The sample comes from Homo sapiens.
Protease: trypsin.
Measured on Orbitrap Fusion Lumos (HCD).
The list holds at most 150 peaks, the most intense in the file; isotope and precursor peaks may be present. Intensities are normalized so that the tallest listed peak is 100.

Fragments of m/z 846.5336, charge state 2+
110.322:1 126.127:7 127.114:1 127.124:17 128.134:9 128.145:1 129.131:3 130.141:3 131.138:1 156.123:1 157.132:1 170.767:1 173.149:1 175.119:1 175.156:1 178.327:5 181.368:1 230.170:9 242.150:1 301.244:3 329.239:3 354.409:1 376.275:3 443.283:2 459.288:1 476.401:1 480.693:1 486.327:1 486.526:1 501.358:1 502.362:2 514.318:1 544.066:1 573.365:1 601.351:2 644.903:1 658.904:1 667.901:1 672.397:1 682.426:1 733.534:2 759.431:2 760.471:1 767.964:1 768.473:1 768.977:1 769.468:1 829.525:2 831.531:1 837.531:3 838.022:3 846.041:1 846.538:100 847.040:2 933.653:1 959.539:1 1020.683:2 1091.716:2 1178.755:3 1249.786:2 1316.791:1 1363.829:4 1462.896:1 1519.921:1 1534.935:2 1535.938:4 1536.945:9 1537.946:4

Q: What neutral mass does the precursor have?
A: 1691.053 Da [(m/z − 1.00728) × 2].

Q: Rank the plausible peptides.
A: (tmt)-VNASASSLK(tmt)K(tmt) (99%)

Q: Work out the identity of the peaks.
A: 846.54: precursor++, 127.12: reporter ion, 230.17: whole tag, 128.13: reporter ion, 126.13: reporter ion, 1363.83: y9, 329.24: b1, 130.14: reporter ion, 129.13: reporter ion, 301.24: a1, 1178.76: y7, 376.28: y1, 838.02: precursor-NH3++, 837.53: precursor-H2O++, 443.28: b2, 847.04: precursor++ isotope, 1020.68: y5, 1091.72: y6, 601.35: b4, 733.53: y2, 1249.79: y8, 759.43: b6, 514.32: b3, 486.33: a3, 1316.79: b9, 682.43: y9++, 933.65: y4, 658.90: b9++, 959.54: b8, 672.40: b5, 131.14: reporter ion

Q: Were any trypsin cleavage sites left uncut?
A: 1, located after K9.

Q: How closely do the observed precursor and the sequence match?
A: Using the theoretical m/z of 846.5348, one obtains an error of -1.4 ppm.

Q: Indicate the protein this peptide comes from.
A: Fascin (FSCN1, Q16658), residues 33 to 42.

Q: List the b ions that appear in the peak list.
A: b1, b2, b3, b4, b5, b6, b8 and b9.